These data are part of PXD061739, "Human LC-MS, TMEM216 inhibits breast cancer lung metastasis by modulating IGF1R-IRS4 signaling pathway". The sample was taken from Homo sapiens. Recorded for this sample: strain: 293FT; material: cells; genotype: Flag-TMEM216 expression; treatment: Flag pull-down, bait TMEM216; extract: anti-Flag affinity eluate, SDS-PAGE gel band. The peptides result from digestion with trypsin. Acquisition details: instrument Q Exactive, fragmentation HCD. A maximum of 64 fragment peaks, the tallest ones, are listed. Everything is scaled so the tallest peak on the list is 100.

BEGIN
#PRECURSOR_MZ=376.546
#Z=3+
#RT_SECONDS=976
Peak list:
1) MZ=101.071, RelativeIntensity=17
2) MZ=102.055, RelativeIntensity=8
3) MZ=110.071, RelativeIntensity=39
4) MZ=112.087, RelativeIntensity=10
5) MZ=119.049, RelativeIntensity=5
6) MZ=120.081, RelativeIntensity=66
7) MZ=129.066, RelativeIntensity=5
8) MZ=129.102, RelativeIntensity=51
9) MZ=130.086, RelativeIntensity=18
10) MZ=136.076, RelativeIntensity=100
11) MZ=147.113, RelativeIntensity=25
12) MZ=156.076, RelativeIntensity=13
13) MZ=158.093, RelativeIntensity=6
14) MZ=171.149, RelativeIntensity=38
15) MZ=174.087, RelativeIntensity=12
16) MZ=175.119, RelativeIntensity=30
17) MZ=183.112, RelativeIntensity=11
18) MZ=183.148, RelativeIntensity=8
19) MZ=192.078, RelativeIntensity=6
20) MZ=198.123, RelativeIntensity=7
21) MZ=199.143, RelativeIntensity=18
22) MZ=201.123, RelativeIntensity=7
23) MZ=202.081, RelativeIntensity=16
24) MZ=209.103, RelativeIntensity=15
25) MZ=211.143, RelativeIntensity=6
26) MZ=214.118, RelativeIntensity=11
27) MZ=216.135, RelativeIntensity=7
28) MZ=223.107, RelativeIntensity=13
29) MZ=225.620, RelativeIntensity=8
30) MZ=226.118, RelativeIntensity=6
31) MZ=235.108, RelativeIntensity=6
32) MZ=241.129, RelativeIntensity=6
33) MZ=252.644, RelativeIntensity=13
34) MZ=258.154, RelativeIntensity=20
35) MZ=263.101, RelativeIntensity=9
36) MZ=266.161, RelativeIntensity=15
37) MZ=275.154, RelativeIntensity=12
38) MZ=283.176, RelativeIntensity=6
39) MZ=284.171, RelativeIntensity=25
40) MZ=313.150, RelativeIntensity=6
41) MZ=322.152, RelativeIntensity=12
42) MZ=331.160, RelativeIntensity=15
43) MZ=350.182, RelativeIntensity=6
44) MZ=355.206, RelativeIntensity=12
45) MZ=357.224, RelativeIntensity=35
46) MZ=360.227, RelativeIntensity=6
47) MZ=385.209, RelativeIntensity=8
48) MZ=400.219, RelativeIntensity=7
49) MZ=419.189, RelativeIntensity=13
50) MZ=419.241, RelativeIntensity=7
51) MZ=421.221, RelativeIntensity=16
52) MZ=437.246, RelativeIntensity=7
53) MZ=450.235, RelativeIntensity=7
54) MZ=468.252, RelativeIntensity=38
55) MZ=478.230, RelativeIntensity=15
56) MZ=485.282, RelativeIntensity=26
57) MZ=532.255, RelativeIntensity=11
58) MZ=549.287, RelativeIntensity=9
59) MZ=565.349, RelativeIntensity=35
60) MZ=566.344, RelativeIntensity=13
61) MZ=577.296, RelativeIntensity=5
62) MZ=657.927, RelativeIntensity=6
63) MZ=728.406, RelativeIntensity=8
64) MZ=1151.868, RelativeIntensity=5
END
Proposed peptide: VVNSYPLAHK
P(correct): 99%
Close rivals: -
PTMs: none; Chemical formula: C52H82N14O14; Calculated mass: 1126.6135 Da; Share of listed intensity explained: 40%; Protein match: Probable ATP-dependent RNA helicase DDX20 (DDX20, Q9UHI6); Taxon: Homo sapiens; Precursor neutral mass: 1126.616 Da
Peak labels:
110.071 imm. H
129.102 y1-H2O
130.086 y1-NH3
136.076 imm. Y
147.113 y1
171.149 a2
199.143 b2
266.161 y2-H2O
283.176 y5^2+
284.171 y2
355.206 y3
400.219 b4
419.241 PLAH internal
565.349 y5
728.406 y6